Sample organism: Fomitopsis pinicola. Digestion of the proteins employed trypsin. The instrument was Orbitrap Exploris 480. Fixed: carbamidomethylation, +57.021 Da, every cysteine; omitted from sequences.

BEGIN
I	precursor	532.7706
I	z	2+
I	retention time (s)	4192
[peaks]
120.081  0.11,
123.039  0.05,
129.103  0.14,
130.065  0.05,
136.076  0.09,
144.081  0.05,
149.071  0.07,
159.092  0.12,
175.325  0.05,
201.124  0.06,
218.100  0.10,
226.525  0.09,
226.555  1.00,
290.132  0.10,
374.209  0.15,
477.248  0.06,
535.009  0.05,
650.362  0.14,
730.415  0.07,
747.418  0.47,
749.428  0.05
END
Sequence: WMPGASFLR
Chance of being right: 90%
Close rivals: nothing close
PTMs: none | Formula: C50H73N13O11S | Precursor error: -0.6 ppm | Share of listed intensity explained: 35% | Measured neutral mass: 1063.527 Da | Order not shown by the fragments: W1-M2, G4-R9
Peak identities: y6 (650.362) | y7 (747.418) | y7²⁺ (374.209) | a2 (290.132) | imm F (120.081) | imm W (159.092)